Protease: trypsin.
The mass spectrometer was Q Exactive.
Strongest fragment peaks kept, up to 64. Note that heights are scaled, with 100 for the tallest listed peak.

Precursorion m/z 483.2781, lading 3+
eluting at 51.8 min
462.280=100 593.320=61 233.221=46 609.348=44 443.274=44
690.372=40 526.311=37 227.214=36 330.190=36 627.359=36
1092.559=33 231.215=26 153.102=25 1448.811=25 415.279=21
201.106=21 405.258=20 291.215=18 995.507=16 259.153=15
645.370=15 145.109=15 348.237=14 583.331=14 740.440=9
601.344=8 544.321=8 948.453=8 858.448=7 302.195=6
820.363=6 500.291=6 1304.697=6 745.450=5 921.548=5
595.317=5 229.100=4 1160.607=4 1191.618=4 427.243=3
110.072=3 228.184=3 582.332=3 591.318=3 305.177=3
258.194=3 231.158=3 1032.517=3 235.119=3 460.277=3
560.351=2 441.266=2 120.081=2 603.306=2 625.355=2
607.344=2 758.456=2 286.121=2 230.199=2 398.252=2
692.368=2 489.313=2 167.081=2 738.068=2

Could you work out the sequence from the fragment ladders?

For precursor m/z 483.2781 and charge 3+: neutral mass 1446.812 Da.

y ladder, starting at 19.018 for water plus a proton, read from the C-terminus:
y1 291.215: +272.197 = K(+144.10)
y2 348.237: +57.022 = G
y3 405.258: +57.021 = G
y4 462.280: +57.022 = G
y5 593.320: +131.040 = M
y6 690.372: +97.052 = P
From the last y ion to the whole peptide (MH+): 757.45 = residues left unassigned

The b ladder begins at 1.007 (a proton) and is read from the N-terminus:
b1 259.153: +258.146 = N with the terminal +144.10
b2 330.190: +71.037 = A
b3 443.274: +113.084 = L/I
b4 544.321: +101.047 = T
b5 645.370: +101.049 = T
b6 758.456: +113.086 = L/I

The peptide [+144.1021]-NALTTLPMGGGK[+144.1021] is the match, with a theoretical mass of 1446.811 Da. These steps cannot tell L from I.

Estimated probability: 99%
Peak assignments: 291.215: y1; 348.237: y2; 405.258: y3; 462.280: y4; 593.320: y5; 690.372: y6; 259.153: b1; 330.190: b2; 443.274: b3; 544.321: b4; 645.370: b5; 758.456: b6; 526.311: b4-H2O; 627.359: b5-H2O; 740.440: b6-H2O; 231.158: a1; 302.195: a2; 415.279: a3; 201.106: internal-PM-CO; 229.100: internal-PM; 286.121: internal-PMG; 145.109: intact tag